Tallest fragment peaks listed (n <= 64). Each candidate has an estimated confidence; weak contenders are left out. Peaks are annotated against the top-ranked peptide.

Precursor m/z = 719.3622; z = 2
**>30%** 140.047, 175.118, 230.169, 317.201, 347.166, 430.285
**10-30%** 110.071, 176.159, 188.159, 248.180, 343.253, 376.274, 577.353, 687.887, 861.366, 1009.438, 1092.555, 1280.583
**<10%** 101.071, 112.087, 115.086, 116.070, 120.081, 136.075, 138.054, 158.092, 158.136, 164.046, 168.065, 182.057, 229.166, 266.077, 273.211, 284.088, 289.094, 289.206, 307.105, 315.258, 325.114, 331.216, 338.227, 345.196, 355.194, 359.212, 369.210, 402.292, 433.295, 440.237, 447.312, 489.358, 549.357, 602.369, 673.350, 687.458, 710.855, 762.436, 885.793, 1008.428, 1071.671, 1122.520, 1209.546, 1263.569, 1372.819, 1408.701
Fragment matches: [(175.12, "y1"), (347.17, "y3"), (861.37, "y9"), (1008.43, "y10"), (317.20, "b1"), (430.29, "b2"), (577.35, "b3"), (158.09, "y1-NH3"), (289.21, "a1"), (402.29, "a2"), (549.36, "a3"), (112.09, "immonium R-NH3"), (120.08, "immonium F"), (230.17, "whole tag")]
Suggested sequence: (+229.16)-SLFPSASGN(+0.98)GDR (low)
Precursor neutral mass: 1436.710 Da

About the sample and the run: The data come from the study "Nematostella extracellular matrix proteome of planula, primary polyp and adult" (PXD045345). The sample derives from Nematostella vectensis. The sample: material: decellularized mesoglea (extracellular matrix). Cleavage enzyme: trypsin. Recorded on Q Exactive.